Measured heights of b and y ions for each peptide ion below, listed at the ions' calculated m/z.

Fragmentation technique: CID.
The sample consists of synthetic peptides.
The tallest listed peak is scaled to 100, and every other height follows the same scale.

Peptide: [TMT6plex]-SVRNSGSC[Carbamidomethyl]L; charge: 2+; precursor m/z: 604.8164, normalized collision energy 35
292.133 18 y2
317.202 6 b1
343.711 18 b4²⁺
387.227 6 b5²⁺
415.738 6 b6²⁺
416.271 12 b2
459.254 18 b7²⁺
539.269 100 b8²⁺
572.372 29 b3
793.362 6 y7
892.431 12 y8
917.500 12 b7

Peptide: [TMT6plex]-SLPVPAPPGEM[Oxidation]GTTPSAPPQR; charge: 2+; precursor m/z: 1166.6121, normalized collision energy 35
400.230 3 y3
430.286 44 b2
497.283 31 y4
527.339 11 b3
568.320 6 y5
626.407 100 b4
721.341 1 y14²⁺
723.460 6 b5
752.405 33 y7
769.867 48 y15²⁺
794.497 79 b6
853.453 20 y8
891.550 4 b7
951.973 11 y19²⁺
954.500 2 y9
988.603 3 b8
1008.515 11 y20²⁺
1011.522 10 y10
1045.624 1 b9
1174.667 4 b10
1321.702 2 b11
1344.621 6 y13
1378.724 4 b12
1441.674 8 y14
1479.771 4 b13
1538.727 70 y15
1580.819 10 b14
1609.764 2 y16
1706.817 78 y17
1764.904 2 b16
1805.885 4 y18
1835.941 15 b17
1902.938 31 y19

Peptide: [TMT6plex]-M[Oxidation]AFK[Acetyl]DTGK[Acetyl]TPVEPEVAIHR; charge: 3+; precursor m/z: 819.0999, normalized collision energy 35
298.187 2 y5²⁺
312.178 5 y2
377.206 2 b1
383.212 1 b4²⁺
411.235 8 y7²⁺
425.262 5 y3
448.243 2 b2
475.756 2 y8²⁺
491.249 2 b6²⁺
496.299 11 y4
519.760 1 b7²⁺
525.291 2 y9²⁺
573.817 35 y10²⁺
595.367 24 y5
604.813 16 b8²⁺
624.341 19 y11²⁺
655.337 41 b9²⁺
703.863 1 b10²⁺
709.394 3 y12²⁺
724.410 4 y6
737.904 4 y13²⁺
753.397 3 b11²⁺
765.417 17 b4
788.428 20 y14²⁺
821.463 16 y7
880.444 23 b5
950.505 30 y8
980.500 2 b15²⁺
981.491 14 b6
1038.513 14 b7
1040.047 6 y18²⁺
1049.574 8 y9
1141.090 9 b18²⁺
1146.627 100 y10
1208.618 18 b8
1247.674 15 y11
1309.666 39 b9
1505.787 2 b11
1634.830 4 b12